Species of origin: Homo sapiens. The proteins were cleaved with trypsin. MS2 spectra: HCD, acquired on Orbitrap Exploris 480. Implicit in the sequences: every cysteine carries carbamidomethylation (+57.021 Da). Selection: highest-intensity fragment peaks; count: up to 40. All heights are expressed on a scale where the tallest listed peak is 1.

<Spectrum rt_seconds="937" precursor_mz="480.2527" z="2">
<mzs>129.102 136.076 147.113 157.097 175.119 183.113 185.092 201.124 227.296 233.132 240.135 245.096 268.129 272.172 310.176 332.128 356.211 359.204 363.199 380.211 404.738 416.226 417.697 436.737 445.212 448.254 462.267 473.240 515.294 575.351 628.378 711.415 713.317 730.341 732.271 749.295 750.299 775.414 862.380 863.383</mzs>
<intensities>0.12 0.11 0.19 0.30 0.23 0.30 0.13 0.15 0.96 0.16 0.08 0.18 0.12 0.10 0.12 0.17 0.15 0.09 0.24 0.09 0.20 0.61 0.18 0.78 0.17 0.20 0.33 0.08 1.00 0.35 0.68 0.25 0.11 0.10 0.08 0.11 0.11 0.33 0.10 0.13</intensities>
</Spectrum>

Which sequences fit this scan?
{"SPM(+15.99)IVGSPR": "99%"}

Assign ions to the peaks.
157.097  a2
175.119  y1
185.092  b2
245.096  int PM(+15.99)
268.129  b3-CH4SO
272.172  y2
332.128  b3
359.204  y3
404.738  y8-CH4SO²⁺
416.226  y4
436.737  y8²⁺
445.212  b4
448.254  precursor-CH4SO²⁺
515.294  y5
628.378  y6
711.415  y7-CH4SO
775.414  y7

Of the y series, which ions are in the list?
y1, y2, y3, y4, y5, y6, y7 and y8.

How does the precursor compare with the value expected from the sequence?
Error +0.3 ppm vs. calculated m/z 480.2526.

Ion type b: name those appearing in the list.
b2, b3 and b4.

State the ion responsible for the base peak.
That peak, m/z 515.294, is y5: the last 5 residues (VGSPR), charge 1+.